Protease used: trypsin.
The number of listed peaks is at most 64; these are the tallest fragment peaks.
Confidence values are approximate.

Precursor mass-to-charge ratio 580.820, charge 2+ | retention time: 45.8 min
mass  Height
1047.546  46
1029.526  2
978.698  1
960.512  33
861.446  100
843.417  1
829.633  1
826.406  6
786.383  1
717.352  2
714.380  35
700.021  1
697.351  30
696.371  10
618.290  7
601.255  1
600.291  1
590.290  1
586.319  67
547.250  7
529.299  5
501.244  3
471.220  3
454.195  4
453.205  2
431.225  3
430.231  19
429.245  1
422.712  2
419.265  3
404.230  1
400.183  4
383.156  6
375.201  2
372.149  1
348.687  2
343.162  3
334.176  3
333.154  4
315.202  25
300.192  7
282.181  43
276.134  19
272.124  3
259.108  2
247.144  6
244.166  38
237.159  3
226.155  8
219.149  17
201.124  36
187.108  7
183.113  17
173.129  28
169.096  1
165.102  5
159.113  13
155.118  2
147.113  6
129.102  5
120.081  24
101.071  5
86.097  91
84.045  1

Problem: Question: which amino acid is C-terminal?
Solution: Residue: lysine (K).

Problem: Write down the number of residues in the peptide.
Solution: Length: 11 residues.

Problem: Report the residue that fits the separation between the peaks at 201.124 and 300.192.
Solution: Gap of 99.068 observed, consistent with residue mass 99.068 for valine (V).

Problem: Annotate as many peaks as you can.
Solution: 147.113 is y_1 +K | 244.166 is y_2 +P | 315.202 is y_3 +A | 430.231 is y_4 +D | 529.299 is y_5 +V | 586.319 is y_6 +G | 714.380 is y_7 +Q | 861.446 is y_8 +F | 431.225 is y_8^2 | 960.512 is y_9 +V | 1047.546 is y_10 +S | 201.124 is b_2 +IS | 300.192 is b_3 +V | 129.102 is y_1-H2O | 226.155 is y_2-H2O | 696.371 is y_7-H2O | 697.351 is y_7-NH3 | 348.687 is y_7-H2O^2 | 422.712 is y_8-NH3^2 | 183.113 is b_2-H2O | 282.181 is b_3-H2O | 429.245 is b_4-H2O | 173.129 is a_2 | 159.113 is internal-SV-CO | 169.096 is internal-AP | 187.108 is internal-SV | 219.149 is internal-VF-CO | 247.144 is internal-VF | 272.124 is internal-GVD | 276.134 is internal-FQ | 333.154 is internal-FQG | 334.176 is internal-SVF | 343.162 is internal-GVDA | 375.201 is internal-VFQ | 400.183 is internal-QGVD | 84.045 is imm. Q-NH3 | 86.097 is imm. L/I | 101.071 is imm. Q | 120.081 is imm. F

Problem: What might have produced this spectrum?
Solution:
1. ISVFQGVDAPK: almost certain

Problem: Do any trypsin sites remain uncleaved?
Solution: The peptide contains none.